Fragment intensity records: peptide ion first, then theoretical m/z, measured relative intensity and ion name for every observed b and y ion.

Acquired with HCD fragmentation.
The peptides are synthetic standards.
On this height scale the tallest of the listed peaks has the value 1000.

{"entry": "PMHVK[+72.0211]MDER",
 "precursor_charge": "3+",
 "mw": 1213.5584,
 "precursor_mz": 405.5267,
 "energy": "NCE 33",
 "peakList": [[175.119, 495, "y1"], [183.583, 20, "b3^2"], [229.101, 15, "b2"], [304.162, 1000, "y2"], [333.176, 43, "b5^2"], [366.159, 387, "b3"], [375.676, 9, "y5^2"], [419.188, 209, "y3"], [465.228, 105, "b4"], [493.740, 95, "y7^2"], [550.229, 294, "y4"], [559.260, 22, "y8^2"], [665.344, 42, "b5"], [750.345, 375, "y5"], [849.413, 303, "y6"], [986.472, 36, "y7"]]}

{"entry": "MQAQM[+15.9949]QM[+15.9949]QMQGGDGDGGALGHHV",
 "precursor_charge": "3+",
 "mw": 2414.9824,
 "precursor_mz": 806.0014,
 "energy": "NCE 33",
 "peakList": [[255.145, 534, "y2"], [260.106, 834, "b2"], [331.143, 273, "b3"], [392.204, 243, "y3"], [431.712, 66, "y9^2"], [449.226, 392, "y4"], [459.202, 153, "b4"], [562.310, 225, "y5"], [574.758, 80, "y13^2"], [606.237, 141, "b5"], [633.347, 97, "y6"], [690.368, 135, "y7"], [704.307, 89, "y15^2"], [734.296, 177, "b6"], [747.390, 605, "y8"], [862.417, 86, "y9"], [881.331, 176, "b7"], [919.438, 514, "y10"], [1009.390, 202, "b8"], [1034.465, 165, "y11"], [1091.486, 281, "y12"], [1148.508, 1000, "y13"], [1276.567, 86, "y14"], [1407.607, 167, "y15"]]}

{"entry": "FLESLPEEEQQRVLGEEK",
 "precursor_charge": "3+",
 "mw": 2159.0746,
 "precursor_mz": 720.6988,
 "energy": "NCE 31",
 "peakList": [[147.113, 135, "y1"], [203.103, 8, "y3^2"], [261.160, 362, "b2"], [276.155, 236, "y2"], [390.202, 94, "b3"], [405.198, 30, "y3"], [462.219, 152, "y4"], [477.234, 99, "b4"], [575.304, 65, "y5"], [590.318, 29, "b5"], [672.841, 55, "y11^2"], [687.371, 7, "b6"], [737.363, 51, "y12^2"], [785.889, 1000, "y13^2"], [793.396, 16, "b13^2"], [830.473, 15, "y7"], [842.431, 136, "y14^2"], [885.947, 155, "y15^2"], [942.971, 11, "b16^2"], [950.468, 311, "y16^2"], [958.532, 40, "y8"], [1007.010, 32, "y17^2"], [1086.590, 24, "y9"], [1215.633, 91, "y10"], [1344.675, 29, "y11"], [1473.718, 8, "y12"], [1570.771, 28, "y13"], [1770.887, 11, "y15"]]}

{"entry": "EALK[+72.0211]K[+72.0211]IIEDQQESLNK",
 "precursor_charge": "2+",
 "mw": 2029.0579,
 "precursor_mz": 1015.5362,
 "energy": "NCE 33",
 "peakList": [[147.113, 64, "y1"], [201.087, 212, "b2"], [261.156, 229, "y2"], [314.171, 94, "b3"], [374.240, 99, "y3"], [461.272, 404, "y4"], [514.287, 304, "b4"], [590.314, 208, "y5"], [714.403, 268, "b5"], [718.373, 108, "y6"], [827.487, 174, "b6"], [846.432, 219, "y7"], [858.954, 42, "y13^2"], [940.571, 33, "b7"], [961.458, 284, "y8"], [1069.614, 31, "b8"], [1090.501, 630, "y9"], [1203.585, 1000, "y10"], [1316.669, 876, "y11"], [1516.785, 536, "y12"], [1716.901, 70, "y13"]]}

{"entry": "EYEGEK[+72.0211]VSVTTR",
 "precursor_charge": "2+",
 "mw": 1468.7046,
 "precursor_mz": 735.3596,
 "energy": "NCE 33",
 "peakList": [[175.119, 315, "y1"], [276.167, 74, "y2"], [293.113, 370, "b2"], [377.214, 312, "y3"], [431.753, 45, "y7^2"], [476.283, 165, "y4"], [547.256, 893, "b9^2"], [563.315, 1000, "y5"], [662.383, 668, "y6"], [808.336, 28, "b6"], [862.499, 533, "y7"], [991.542, 143, "y8"], [1048.563, 652, "y9"], [1177.606, 388, "y10"]]}